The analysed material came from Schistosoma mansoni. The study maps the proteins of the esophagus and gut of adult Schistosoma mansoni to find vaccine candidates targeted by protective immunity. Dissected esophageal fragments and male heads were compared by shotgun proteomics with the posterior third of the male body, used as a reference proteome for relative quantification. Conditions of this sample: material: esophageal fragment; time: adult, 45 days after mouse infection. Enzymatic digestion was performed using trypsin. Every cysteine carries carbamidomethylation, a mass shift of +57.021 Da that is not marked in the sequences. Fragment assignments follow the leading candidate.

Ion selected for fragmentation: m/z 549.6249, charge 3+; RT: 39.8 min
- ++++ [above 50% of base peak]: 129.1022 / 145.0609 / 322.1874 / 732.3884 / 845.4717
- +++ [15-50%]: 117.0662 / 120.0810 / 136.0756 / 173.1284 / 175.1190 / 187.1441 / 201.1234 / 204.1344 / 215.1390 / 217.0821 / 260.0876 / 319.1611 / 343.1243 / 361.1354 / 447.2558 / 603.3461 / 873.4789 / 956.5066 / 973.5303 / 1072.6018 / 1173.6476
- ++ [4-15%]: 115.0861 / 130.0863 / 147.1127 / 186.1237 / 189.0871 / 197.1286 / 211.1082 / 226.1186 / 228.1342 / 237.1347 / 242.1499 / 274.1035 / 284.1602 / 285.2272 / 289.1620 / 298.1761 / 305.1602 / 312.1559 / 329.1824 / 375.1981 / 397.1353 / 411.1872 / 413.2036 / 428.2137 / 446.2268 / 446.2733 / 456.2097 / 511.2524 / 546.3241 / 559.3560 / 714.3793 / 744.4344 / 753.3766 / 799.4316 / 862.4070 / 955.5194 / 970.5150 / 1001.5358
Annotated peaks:
m/z 147.1127: y1
m/z 204.1344: y2
m/z 319.1611: y3
m/z 447.2558: y4
m/z 546.3241: y5
m/z 603.3461: y6
m/z 732.3884: y7
m/z 845.4717: y8
m/z 973.5303: y9
m/z 1072.6018: y10
m/z 1173.6476: y11
m/z 145.0609: b2
m/z 260.0876: b3
m/z 361.1354: b4
m/z 129.1022: y1-H2O
m/z 130.0863: y1-NH3
m/z 186.1237: y2-H2O
m/z 714.3793: y7-H2O
m/z 955.5194: y9-H2O
m/z 956.5066: y9-NH3
m/z 343.1243: b4-H2O
m/z 456.2097: b5-H2O
m/z 117.0662: a2
m/z 173.1284: internal TV-CO
m/z 187.1441: internal TI-CO
m/z 189.0871: internal DT-CO
m/z 197.1286: internal TI-H2O
m/z 201.1234: internal TV
m/z 215.1390: internal TI
m/z 217.0821: internal DT
m/z 228.1342: internal VQ
m/z 242.1499: internal QL
m/z 274.1035: internal GDT
m/z 329.1824: internal TVQ
m/z 428.2137: internal QLEG
Peptide call: SGDTITVQLEGVKDGK
Estimated probability: 99%
Close rivals: none
Chemical formula: C69H119N19O27
Matched intensity: 71%
Taxon: Schistosoma mansoni
Order not fixed by the main ion series: S1-G2